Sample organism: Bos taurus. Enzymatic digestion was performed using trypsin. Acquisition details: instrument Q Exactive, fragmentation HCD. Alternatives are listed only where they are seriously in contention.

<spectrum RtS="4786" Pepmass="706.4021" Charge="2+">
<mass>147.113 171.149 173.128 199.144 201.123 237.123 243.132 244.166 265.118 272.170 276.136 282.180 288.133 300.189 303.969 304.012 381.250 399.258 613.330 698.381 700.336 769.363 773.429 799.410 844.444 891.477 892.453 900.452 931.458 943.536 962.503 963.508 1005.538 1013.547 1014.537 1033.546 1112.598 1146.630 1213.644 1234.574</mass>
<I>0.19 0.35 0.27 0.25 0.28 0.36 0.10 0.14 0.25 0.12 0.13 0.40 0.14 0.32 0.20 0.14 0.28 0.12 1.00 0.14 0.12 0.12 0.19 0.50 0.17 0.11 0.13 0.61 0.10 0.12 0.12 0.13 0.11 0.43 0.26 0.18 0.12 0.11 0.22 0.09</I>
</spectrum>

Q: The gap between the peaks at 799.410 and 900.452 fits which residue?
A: Observed difference: 101.042. Matching residue: threonine (T). Residue mass: 101.048.

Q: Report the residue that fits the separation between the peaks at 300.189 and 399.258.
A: Measured gap 99.069 versus residue mass 99.068: a match to valine (V).

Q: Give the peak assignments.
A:
y(1)	147.113
y(2)	244.166
y(6)	613.330
y(7)	799.410
y(8)	900.452
y(9)	1013.547
y(10)	1112.598
y(11)	1213.644
b(2)	199.144
b(3)	300.189
b(4)	399.258
b(3)-H2O	282.180
b(4)-H2O	381.250
a(2)	171.149
VT-CO internal	173.128
VT internal	201.123
TW internal	288.133

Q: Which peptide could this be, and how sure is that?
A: VVTVLTWPGTNPK
Probability: 99%

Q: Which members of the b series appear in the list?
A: b2, b3 and b4.

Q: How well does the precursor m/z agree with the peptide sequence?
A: The calculated value is m/z 706.4008, and the resulting error is +1.8 ppm.

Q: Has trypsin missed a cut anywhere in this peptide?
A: No, none.